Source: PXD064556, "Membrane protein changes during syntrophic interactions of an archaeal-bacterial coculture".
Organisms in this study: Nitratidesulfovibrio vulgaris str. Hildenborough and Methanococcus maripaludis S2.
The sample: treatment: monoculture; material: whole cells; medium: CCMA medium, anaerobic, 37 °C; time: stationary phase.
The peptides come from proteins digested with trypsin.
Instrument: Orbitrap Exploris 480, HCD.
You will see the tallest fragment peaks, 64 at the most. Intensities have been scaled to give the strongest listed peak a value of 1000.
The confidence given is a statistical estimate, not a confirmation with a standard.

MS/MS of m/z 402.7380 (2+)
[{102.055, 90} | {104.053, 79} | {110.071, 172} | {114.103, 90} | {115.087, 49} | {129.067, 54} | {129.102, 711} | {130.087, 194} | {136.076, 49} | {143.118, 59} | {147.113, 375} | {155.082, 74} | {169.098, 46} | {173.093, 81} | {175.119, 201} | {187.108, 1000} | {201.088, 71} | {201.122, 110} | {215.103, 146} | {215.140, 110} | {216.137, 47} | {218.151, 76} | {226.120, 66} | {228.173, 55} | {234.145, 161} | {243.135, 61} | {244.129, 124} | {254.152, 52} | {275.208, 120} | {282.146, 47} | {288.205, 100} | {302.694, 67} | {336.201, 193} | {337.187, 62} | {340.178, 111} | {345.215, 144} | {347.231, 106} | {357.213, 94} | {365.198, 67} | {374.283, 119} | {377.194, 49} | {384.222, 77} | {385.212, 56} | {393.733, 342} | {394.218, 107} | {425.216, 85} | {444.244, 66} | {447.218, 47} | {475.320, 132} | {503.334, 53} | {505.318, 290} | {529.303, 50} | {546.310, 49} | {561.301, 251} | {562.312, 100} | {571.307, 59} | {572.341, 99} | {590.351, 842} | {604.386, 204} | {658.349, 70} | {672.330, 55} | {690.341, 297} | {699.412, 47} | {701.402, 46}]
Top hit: EAVMVKK (near certain, 98%)
Modifications: none
Calculated mass: 803.4575 Da
Mass error: +4.9 ppm
Explained intensity: 33%
Bonds covered: 5 of 6
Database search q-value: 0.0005
Protein's organism: Methanococcus maripaludis
Precursor neutral mass: 803.461 Da
Stretches of unproven order: E1-A2
Assigned peaks:
[{102.055, 90} [a1] | {104.053, 79} [imm M] | {110.071, 172} [unassigned] | {114.103, 90} [unassigned] | {115.087, 49} [unassigned] | {129.067, 54} [unassigned] | {129.102, 711} [y1-H2O] | {130.087, 194} [y1-NH3] | {136.076, 49} [unassigned] | {143.118, 59} [unassigned] | {147.113, 375} [y1] | {155.082, 74} [unassigned] | {169.098, 46} [unassigned] | {173.093, 81} [a2] | {175.119, 201} [unassigned] | {187.108, 1000} [unassigned] | {201.088, 71} [b2] | {201.122, 110} [unassigned] | {215.103, 146} [unassigned] | {215.140, 110} [unassigned] | {216.137, 47} [unassigned] | {218.151, 76} [unassigned] | {226.120, 66} [unassigned] | {228.173, 55} [unassigned] | {234.145, 161} [unassigned] | {243.135, 61} [unassigned] | {244.129, 124} [unassigned] | {254.152, 52} [unassigned] | {275.208, 120} [y2] | {282.146, 47} [b3-H2O] | {288.205, 100} [unassigned] | {302.694, 67} [y5^2] | {336.201, 193} [unassigned] | {337.187, 62} [unassigned] | {340.178, 111} [unassigned] | {345.215, 144} [unassigned] | {347.231, 106} [unassigned] | {357.213, 94} [unassigned] | {365.198, 67} [unassigned] | {374.283, 119} [y3] | {377.194, 49} [unassigned] | {384.222, 77} [unassigned] | {385.212, 56} [unassigned] | {393.733, 342} [p-H2O^2] | {394.218, 107} [p-NH3^2] | {425.216, 85} [unassigned] | {444.244, 66} [unassigned] | {447.218, 47} [unassigned] | {475.320, 132} [unassigned] | {503.334, 53} [unassigned] | {505.318, 290} [y4] | {529.303, 50} [unassigned] | {546.310, 49} [unassigned] | {561.301, 251} [unassigned] | {562.312, 100} [unassigned] | {571.307, 59} [unassigned] | {572.341, 99} [unassigned] | {590.351, 842} [unassigned] | {604.386, 204} [y5] | {658.349, 70} [b6] | {672.330, 55} [unassigned] | {690.341, 297} [unassigned] | {699.412, 47} [unassigned] | {701.402, 46} [unassigned]]